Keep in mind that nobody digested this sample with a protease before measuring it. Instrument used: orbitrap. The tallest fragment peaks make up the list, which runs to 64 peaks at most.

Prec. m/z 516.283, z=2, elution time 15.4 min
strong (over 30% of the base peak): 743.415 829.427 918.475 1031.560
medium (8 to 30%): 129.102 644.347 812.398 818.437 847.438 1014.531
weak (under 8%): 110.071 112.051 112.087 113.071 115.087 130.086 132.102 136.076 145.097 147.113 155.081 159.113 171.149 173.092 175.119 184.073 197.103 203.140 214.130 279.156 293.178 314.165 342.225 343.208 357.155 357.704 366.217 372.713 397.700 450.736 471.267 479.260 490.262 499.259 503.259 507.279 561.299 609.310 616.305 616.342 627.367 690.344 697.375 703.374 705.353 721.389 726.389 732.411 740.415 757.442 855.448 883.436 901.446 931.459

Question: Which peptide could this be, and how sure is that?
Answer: GRKERSDAL
P(correct): 99%

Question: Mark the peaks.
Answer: immonium R-NH3 at 112.087 | y1 at 132.102 | b2-NH3 at 197.103 | y2 at 203.140 | b2 at 214.130 | b3 at 342.225 | b6^2+ at 357.704 | b8^2+ at 450.736 | b4 at 471.267 | y8-NH3^2+ at 479.260 | p-H2O^2+ at 507.279 | y5 at 561.299 | b5 at 627.367 | y6 at 690.344 | b6-NH3 at 697.375 | b7-NH3 at 812.398 | y7 at 818.437 | b7 at 829.427 | b8-NH3 at 883.436 | p at 1031.560

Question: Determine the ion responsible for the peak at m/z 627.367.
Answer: The ion b5 gives the peak at m/z 627.367; it corresponds to the first 5 residues (GRKER), charge 1+.

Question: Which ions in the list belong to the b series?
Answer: b2, b3, b4, b5, b6, b7 and b8.

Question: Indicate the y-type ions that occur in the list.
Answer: y1, y2, y5, y6 and y7.

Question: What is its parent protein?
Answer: Catenin alpha-1 (CTNNA1, P35221), residues 356 to 364.